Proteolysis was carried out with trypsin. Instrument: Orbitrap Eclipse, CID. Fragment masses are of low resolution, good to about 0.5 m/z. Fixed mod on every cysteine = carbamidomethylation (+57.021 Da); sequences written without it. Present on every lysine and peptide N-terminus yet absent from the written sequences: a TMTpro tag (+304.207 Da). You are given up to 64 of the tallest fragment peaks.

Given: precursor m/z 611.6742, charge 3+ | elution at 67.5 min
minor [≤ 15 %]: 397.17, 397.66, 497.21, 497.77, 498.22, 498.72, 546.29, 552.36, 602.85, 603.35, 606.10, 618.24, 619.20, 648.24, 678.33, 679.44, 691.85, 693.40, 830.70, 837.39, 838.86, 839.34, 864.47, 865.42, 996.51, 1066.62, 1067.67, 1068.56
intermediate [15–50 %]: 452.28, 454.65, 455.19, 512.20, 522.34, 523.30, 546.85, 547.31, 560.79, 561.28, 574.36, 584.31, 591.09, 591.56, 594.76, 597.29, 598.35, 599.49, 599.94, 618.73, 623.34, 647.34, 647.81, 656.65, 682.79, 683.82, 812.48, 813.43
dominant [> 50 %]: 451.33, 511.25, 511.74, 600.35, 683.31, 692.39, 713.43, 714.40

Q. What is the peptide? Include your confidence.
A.
  YSHTDLVDFK [99%]

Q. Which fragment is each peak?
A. b4++ at 397.17 | y1 at 451.33 | y1 M+1 at 452.28 | b5++ at 454.65 | b6++ at 511.74 | b7++ at 561.28 | y2 at 598.35 | b8++ at 618.24 | y9++ at 683.31 | b9++ at 691.85 | b3 at 692.39 | b3 M+1 at 693.40 | y3 at 713.43 | y4 at 812.48